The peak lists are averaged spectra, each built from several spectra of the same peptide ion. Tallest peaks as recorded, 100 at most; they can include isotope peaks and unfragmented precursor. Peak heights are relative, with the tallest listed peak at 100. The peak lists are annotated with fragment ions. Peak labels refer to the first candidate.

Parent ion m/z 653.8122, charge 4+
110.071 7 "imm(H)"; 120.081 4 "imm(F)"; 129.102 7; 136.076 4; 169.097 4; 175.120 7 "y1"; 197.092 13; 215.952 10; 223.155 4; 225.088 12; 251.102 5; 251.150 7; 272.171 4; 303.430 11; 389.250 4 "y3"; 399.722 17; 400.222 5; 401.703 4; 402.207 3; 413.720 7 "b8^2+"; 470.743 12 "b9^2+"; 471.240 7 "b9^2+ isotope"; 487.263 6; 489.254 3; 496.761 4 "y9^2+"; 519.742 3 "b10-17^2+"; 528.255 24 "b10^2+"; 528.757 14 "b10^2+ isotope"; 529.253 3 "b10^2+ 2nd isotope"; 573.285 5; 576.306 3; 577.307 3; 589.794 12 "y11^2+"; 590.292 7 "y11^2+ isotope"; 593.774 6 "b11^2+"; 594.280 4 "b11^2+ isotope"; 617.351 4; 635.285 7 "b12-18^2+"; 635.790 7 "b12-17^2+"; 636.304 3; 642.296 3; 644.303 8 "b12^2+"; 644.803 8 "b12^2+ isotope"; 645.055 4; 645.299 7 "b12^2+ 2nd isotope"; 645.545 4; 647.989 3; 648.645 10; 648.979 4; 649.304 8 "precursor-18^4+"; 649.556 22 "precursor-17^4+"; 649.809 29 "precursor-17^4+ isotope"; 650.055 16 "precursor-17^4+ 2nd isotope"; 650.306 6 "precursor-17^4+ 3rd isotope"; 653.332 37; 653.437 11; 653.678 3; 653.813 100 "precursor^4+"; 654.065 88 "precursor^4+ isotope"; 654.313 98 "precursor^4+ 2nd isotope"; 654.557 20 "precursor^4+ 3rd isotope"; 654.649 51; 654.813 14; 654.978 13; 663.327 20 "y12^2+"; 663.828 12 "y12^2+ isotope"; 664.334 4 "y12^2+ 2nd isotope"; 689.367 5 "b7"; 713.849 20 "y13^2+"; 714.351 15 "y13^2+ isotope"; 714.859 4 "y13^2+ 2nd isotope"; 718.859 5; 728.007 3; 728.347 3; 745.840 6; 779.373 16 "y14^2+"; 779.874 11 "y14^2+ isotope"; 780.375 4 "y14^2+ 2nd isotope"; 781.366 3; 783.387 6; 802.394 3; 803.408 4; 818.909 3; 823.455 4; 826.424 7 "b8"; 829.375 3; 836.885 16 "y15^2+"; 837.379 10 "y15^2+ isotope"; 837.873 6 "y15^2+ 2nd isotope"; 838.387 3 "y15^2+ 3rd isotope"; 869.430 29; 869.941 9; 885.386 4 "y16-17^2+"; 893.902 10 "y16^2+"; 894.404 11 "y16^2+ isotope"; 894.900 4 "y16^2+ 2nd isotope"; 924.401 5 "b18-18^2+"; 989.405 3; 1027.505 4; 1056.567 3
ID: AGFRLGSHNDMTFGEGTSSRDTLR (prob. 90%)
Modified residues: none
Calculated mass: 2611.2197 Da
Bond coverage: 10 of 23
Order taken from the database: A1-S7, G14-E15, G16-D21, T22-L23

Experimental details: Origin (species): Escherichia coli. Fragmentation method: HCD.